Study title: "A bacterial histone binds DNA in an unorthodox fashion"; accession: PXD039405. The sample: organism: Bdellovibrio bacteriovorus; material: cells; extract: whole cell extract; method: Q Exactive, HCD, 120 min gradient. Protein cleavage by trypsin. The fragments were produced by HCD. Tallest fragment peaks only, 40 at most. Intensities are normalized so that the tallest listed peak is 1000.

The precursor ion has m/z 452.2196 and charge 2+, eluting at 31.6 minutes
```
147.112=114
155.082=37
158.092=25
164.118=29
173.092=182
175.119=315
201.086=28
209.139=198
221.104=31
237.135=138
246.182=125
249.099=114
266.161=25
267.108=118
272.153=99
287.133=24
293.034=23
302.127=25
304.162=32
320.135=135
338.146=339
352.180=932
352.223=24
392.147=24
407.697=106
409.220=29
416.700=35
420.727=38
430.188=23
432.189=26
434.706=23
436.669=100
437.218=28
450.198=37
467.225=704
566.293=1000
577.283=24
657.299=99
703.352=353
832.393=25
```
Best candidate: AEHVYER
Certainty: secure
PTMs: none
Share of listed intensity explained: 85%
Cleavages seen: 6 of 6
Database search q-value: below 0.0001
Fragment assignments: 158.092 y1-NH3, 173.092 a2, 175.119 y1, 201.086 b2, 209.139 int(HV-CO), 237.135 int(HV), 249.099 int(EH-H2O), 267.108 int(EH), 287.133 y2-NH3, 304.162 y2, 320.135 b3-H2O, 338.146 b3, 352.180 y5^2, 407.697 y6-H2O^2, 409.220 a4, 416.700 y6^2, 437.218 b4, 450.198 y3-NH3, 467.225 y3, 566.293 y4, 703.352 y5, 832.393 y6